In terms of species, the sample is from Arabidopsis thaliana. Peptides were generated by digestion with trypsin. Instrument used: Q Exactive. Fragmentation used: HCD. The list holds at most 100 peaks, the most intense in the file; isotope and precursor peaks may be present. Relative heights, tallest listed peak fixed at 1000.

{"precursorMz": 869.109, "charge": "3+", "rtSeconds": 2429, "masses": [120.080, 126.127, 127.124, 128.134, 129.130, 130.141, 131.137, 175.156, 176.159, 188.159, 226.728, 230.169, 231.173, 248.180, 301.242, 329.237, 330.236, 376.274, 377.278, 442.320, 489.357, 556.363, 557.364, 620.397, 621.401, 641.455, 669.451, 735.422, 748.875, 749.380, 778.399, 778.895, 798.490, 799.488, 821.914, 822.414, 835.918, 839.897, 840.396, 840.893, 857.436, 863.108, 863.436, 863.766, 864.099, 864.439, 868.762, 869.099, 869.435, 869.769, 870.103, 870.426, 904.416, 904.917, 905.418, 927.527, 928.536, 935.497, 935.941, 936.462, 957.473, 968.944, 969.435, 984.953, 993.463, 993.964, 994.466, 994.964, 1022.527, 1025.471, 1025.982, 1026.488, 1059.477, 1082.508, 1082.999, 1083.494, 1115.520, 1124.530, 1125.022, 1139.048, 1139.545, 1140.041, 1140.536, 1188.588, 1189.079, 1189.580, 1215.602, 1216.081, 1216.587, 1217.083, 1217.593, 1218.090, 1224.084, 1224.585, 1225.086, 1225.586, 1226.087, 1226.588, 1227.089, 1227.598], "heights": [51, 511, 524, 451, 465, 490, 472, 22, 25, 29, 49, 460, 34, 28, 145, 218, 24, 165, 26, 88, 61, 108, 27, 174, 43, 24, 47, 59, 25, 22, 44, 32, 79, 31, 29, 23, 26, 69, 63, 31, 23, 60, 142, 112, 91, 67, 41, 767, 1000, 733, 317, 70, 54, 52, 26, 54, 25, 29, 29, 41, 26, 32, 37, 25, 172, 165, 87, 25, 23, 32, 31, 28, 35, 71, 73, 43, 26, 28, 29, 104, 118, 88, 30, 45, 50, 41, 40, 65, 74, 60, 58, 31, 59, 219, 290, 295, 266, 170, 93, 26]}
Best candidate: (tmt)-VLNLEEGGAFTNSSAEDMLK(tmt) with a sodium ion in place of a proton (+21.982 Da); the site is not settled (confidence 90%)
Taxon: Arabidopsis thaliana
Peaks accounted for:
mz,ion
376.274,y1
489.357,y2
620.397,y3
735.422,y4
957.473,y6
839.897,y14²⁺
904.416,y15²⁺
968.944,y16²⁺
1025.471,y17²⁺
1082.508,y18²⁺
1139.048,y19²⁺
329.237,b1
442.320,b2
556.363,b3
669.451,b4
798.490,b5
927.527,b6
301.242,a1
641.455,a4
863.108,parent-H2O³⁺
863.436,parent-NH3³⁺
869.099,parent³⁺
120.080,imm. F
230.169,intact tag
126.127,tag reporter
127.124,tag reporter
128.134,tag reporter
129.130,tag reporter
130.141,tag reporter
131.137,tag reporter
231.173,intact tag 13C
330.236,b1 13C
377.278,y1 13C
557.364,b3 13C
621.401,y3 13C
799.488,b5 13C
840.396,y14²⁺ 13C
840.893,y14²⁺ 13C2
863.766,parent-NH3³⁺ 13C
864.099,parent-NH3³⁺ 13C2
864.439,parent-NH3³⁺ 13C3
869.435,parent³⁺ 13C
869.769,parent³⁺ 13C2
870.103,parent³⁺ 13C3
904.917,y15²⁺ 13C
905.418,y15²⁺ 13C2
928.536,b6 13C
969.435,y16²⁺ 13C
1025.982,y17²⁺ 13C
1026.488,y17²⁺ 13C2
1082.999,y18²⁺ 13C
1083.494,y18²⁺ 13C2
1139.545,y19²⁺ 13C
1140.041,y19²⁺ 13C2
1140.536,y19²⁺ 13C3